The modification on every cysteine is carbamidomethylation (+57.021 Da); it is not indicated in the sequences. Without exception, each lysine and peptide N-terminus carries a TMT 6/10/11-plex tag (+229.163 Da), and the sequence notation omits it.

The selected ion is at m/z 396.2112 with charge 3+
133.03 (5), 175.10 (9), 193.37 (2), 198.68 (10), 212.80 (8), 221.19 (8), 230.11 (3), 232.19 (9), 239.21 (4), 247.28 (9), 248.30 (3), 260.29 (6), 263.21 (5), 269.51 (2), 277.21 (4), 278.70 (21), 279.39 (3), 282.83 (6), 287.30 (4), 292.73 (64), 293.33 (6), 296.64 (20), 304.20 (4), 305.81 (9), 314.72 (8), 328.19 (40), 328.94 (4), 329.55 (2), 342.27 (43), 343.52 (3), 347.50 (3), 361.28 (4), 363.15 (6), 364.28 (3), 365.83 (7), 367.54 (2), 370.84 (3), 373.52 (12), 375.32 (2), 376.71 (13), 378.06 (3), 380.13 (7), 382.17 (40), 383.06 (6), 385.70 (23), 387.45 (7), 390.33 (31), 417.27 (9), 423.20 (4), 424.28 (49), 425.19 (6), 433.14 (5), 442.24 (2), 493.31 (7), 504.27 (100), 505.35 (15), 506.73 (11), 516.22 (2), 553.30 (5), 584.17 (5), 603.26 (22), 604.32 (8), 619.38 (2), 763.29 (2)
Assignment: GHCVSLER [99%]
Monoisotopic mass: 1185.6127 Da
Explained intensity: 60%
Backbone bonds with an ion: 6 of 7
Protein match: Protein transport protein SEC23 (PAPYR_9636, A0ABQ8UF08)
Organism: Paratrimastix pyriformis
Peptide ends: one end was not made by the enzyme
Stretches of unproven order: G1-H2
Peak annotations:
175.10  y1
292.73  b3²⁺
304.20  y2
342.27  b4²⁺
376.71  b5-H2O²⁺
382.17  y6²⁺
385.70  b5²⁺
390.33  parent-H2O³⁺
417.27  y3
424.28  b2
425.19  b2+i
504.27  y4
505.35  y4+i
506.73  b7²⁺
603.26  y5
604.32  y5+i
763.29  y6

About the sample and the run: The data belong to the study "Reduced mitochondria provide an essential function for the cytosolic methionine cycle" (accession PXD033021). Source species: Paratrimastix pyriformis. Recorded for this sample: material: cells; tmt channels: differential centrifugation subcellular fractions (LOPIT). The peptides come from proteins digested with trypsin. For these measurements the instrument was Orbitrap Fusion and fragmentation was done by CID. Low-resolution MS/MS; allow 0.5 m/z on fragment masses.